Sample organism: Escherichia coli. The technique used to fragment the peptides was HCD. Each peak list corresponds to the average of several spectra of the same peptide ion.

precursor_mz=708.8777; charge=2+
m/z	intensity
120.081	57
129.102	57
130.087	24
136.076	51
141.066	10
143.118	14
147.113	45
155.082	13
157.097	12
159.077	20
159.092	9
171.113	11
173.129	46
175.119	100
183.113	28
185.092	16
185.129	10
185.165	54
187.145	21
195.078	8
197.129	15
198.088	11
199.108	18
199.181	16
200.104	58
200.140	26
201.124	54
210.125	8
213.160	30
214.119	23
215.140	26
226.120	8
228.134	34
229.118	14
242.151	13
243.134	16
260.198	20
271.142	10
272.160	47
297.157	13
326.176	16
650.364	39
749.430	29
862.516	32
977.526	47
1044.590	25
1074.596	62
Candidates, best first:
- AGVN[Deamidated]PDLVYQAIR: secure, 99%
Molecular formula: C63H101N17O20 | Bond coverage: 6 of 12 | Source protein: 2-hydroxy-3-oxopropionate reductase (garR, P0ABQ2) | Taxon: Escherichia coli | Order not fixed by the main ion series: A1-V3, P5-D6, Y9-I12
Ion assignments:
Imm-Y	136.076
y1	175.119
a3	200.140
b3-H2O	210.125
b3	228.134
int. PDL	326.176
y5	650.364
y6	749.430
y7	862.516
y9	1074.596